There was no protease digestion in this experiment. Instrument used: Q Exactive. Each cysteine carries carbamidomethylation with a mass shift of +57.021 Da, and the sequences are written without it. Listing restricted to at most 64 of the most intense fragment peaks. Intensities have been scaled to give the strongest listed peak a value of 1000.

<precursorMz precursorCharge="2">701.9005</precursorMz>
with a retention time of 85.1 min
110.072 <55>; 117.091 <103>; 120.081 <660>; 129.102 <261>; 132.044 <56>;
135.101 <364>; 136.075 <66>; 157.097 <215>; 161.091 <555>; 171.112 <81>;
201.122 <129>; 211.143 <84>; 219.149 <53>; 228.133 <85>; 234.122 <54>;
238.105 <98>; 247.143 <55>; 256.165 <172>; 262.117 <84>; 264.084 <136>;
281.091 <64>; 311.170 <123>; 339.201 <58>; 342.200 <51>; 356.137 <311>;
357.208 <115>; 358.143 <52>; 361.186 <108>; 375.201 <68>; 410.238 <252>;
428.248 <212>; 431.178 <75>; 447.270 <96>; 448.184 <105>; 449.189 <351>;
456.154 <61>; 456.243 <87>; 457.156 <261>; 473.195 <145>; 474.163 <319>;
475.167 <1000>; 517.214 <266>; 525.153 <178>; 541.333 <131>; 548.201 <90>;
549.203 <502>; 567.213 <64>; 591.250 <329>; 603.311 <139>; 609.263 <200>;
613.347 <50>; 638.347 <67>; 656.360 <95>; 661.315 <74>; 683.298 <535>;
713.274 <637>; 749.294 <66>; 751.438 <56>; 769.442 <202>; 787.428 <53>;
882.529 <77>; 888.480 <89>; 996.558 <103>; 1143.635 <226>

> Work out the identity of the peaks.
120.08 is F immonium, 129.10 is a2, 157.10 is b2, 161.09 is y2, 256.17 is b3, 339.20 is b4-H2O, 342.20 is int. IDL, 357.21 is b4, 361.19 is int. NFV, 375.20 is int. LNF, 410.24 is b5-H2O, 428.25 is b5, 456.24 is int. DLLN, 541.33 is b6, 638.35 is b7-H2O, 656.36 is b7, 751.44 is b8-H2O, 769.44 is b8, 882.53 is b9, 1143.64 is b11

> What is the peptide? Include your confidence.
GVVTAIDLLNFVAA 99%

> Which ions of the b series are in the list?
b2, b3, b4, b5, b6, b7, b8, b9 and b11.

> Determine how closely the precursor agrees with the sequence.
The calculated m/z is 701.9007, so the error is -0.2 ppm.

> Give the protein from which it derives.
Cystathionine beta-synthase (Cbs, Q91WT9), residues 542 to 555.